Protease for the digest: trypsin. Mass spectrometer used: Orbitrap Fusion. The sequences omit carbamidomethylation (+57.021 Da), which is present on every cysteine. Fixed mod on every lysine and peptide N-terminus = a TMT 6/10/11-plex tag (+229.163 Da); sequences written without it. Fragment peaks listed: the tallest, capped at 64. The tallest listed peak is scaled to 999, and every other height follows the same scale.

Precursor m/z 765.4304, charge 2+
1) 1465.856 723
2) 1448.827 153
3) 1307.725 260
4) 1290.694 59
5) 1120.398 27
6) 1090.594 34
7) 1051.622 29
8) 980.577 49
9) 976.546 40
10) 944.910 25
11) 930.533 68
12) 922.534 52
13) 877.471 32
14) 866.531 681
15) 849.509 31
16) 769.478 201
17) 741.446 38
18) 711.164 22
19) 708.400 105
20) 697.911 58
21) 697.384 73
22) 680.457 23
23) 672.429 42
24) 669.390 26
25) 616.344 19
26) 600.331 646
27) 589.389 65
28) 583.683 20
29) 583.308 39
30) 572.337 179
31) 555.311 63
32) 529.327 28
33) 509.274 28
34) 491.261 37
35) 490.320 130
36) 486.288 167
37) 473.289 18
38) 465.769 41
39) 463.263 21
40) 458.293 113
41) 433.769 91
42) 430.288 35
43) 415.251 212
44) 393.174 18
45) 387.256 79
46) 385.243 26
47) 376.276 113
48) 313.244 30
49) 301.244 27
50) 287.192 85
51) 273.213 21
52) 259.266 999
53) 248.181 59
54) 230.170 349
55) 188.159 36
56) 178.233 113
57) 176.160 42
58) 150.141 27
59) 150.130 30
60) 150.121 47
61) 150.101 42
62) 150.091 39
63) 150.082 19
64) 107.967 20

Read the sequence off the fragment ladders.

Precursor: m/z 765.4304; charge: 2+; neutral mass: 1528.846 Da.

We read the y series from the C-terminus, starting from water plus a proton (19.018):
y1 376.276: +357.258 = K(+229.16)
y2 490.320: +114.044 = N
y3 589.389: +99.069 = V
y 930.533: +341.144 = a gap, left open
Subtracting the last y ion from MH+: 599.32 = a gap, left open

b ladder, read from the N-terminal end, beginning with a proton (1.007):
b1 287.192: +286.185 = G with the terminal +229.16
b2 415.251: +128.059 = Q
b3 486.288: +71.037 = A
b4 600.331: +114.043 = N
b5 697.384: +97.053 = P

Across the two ladders, b 697.384 to the complement of y 589.389: 244.09 = maybe D + E, or M(+15.99) + P; order not shown

So far the sequence reads GQANP[244.09]VNK, with masses in place of the unread parts.

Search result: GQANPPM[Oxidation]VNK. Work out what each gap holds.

The gap of 244.09 is PM[Oxidation], calculated 244.088.
Calculated mass 1528.844 Da; observed 1528.846 Da.

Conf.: very high
Assigned peaks:
  866.531 y6-CH4SO
  600.331 b4
  230.170 intact tag
  415.251 b2
  769.478 y5-CH4SO
  572.337 a4
  486.288 b3
  490.320 y2
  458.293 a3
  376.276 y1
  433.769 y6-CH4SO++
  287.192 b1
  387.256 a2
  697.384 b5
  930.533 y6
  589.389 y3
  980.577 y7-CH4SO
  672.429 y4-CH4SO
  465.769 y6++
  976.546 b8-CH4SO
  583.308 b4-NH3
  1090.594 b9-CH4SO
  877.471 b7-CH4SO
  669.390 a5
  473.289 y2-NH3